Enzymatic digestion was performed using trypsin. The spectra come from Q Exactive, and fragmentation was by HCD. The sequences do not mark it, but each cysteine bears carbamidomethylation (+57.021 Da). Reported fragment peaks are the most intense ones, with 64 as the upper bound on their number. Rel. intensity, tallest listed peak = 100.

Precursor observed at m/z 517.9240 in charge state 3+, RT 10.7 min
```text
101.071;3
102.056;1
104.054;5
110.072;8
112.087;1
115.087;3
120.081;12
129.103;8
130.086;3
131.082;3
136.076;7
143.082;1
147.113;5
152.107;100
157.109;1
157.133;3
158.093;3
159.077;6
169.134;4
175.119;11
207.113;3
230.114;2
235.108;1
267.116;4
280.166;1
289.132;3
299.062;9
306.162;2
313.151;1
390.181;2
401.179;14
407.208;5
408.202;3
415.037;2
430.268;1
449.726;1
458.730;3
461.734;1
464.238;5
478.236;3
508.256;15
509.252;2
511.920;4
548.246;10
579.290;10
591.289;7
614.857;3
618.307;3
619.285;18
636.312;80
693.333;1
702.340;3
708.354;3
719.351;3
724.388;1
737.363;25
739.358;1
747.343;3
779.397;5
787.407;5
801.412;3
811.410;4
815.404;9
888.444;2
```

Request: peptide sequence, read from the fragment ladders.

Precursor: m/z 517.9240; charge: 3+; neutral mass: 1550.750 Da.

y series read C-terminus first; origin at water plus a proton (19.018):
y1 175.119: +156.101 = R
y2 306.162: +131.043 = M
y3 407.208: +101.046 = T
y4 508.256: +101.048 = T
y5 579.290: +71.034 = A
y6 636.312: +57.022 = G
y7 737.363: +101.051 = T
The last y ion falls 814.39 short of MH+, which corresponds to an unassigned stretch

The b series goes from the N-terminus, and its starting value is a proton (1.007):
b(n) 401.179: +400.172 = an unassigned stretch
b(n) 548.246: +147.067 = F
b(n) 619.285: +71.039 = A
b(n) 815.404: +196.119 = a gap that fits P + V (order open)

Result: {400.172}FA{196.119}TGATTMR, incomplete where a mass is shown.

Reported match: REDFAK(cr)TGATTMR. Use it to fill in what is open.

400.172 Da is RED, whose residues add up to 400.171.
196.119 Da is K(cr), whose residues add up to 196.121.
The peptide's calculated mass is 1550.751 Da.

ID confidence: confident
Peak labels:
* 636.312 = y6
* 737.363 = y7
* 619.285 = b5
* 508.256 = y4
* 401.179 = b3
* 120.081 = imm. F
* 175.119 = y1
* 579.290 = y5
* 548.246 = b4
* 815.404 = b6
* 591.289 = a5
* 159.077 = int(TG)
* 787.407 = a6
* 407.208 = y3
* 104.054 = imm. M
* 511.920 = prec-H2O+++
* 478.236 = b8-H2O++
* 618.307 = y6-H2O
* 719.351 = y7-H2O
* 289.132 = y2-NH3
* 408.202 = b6++
* 458.730 = b7++
* 131.082 = int(TG-CO)
* 158.093 = y1-NH3
* 390.181 = y3-NH3
* 230.114 = int(TGA)
* 306.162 = y2
* 102.056 = imm. E
* 112.087 = imm. R-NH3
* 157.109 = y1-H2O
* 449.726 = b7-H2O++